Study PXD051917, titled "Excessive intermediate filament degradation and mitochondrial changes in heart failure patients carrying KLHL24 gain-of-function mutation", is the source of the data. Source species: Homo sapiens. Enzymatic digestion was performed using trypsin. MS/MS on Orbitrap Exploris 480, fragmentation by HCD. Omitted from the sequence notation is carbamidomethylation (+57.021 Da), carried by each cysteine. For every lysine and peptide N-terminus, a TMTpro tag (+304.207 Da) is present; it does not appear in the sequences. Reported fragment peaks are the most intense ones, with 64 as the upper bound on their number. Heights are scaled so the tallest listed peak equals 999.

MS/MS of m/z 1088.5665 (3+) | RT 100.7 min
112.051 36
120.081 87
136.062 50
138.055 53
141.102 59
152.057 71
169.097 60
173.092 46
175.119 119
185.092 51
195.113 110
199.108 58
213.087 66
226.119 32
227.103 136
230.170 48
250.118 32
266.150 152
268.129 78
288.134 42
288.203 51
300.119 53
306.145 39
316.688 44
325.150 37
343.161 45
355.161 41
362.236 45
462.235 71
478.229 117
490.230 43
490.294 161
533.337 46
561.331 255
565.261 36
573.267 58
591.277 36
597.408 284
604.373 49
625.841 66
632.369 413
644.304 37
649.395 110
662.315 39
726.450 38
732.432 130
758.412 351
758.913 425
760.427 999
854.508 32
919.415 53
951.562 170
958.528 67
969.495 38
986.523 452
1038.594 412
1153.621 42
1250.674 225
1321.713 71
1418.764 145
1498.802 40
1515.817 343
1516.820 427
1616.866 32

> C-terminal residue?
Residue: arginine (R).

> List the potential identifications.
GQAAQPEPSTGFTATPPAPDSPQEPLVLR, probability 99%

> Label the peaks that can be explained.
760.427 [b5], 986.523 [b7], 1516.820 [y14 M+1], 758.913 [y14²⁺ M+1], 632.369 [b4], 1038.594 [y9], 758.412 [y14²⁺], 1515.817 [y14], 597.408 [y5], 561.331 [b3], 1250.674 [y11], 951.562 [y8], 490.294 [b2], 266.150 [internal PPA], 1418.764 [y13], 227.103 [internal PE], 732.432 [a5], 175.119 [y1], 478.229 [internal PPAPD], 195.113 [internal PP], 120.081 [imm(F)], 1321.713 [y12], 958.528 [a7], 625.841 [y11²⁺], 213.087 [internal PD], 169.097 [internal PA], 141.102 [internal PA-CO], 199.108 [internal TP], 300.119 [internal PDS], 288.203 [y2], 185.092 [internal PS], 604.373 [a4], 173.092 [internal TA], 533.337 [a3], 362.236 [b1], 343.161 [internal PSTG], 490.230 [internal PSTGF], 1153.621 [y10], 288.134 [internal TGF-H2O], 355.161 [internal QPE], 1498.802 [y14-NH3], 306.145 [internal TGF], 726.450 [y6], 969.495 [b7-NH3], 591.277 [internal PSTGFT], 565.261 [internal PPAPDS], 854.508 [y7], 1616.866 [y15], 226.119 [internal QP]

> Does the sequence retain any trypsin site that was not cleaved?
No missed cleavages.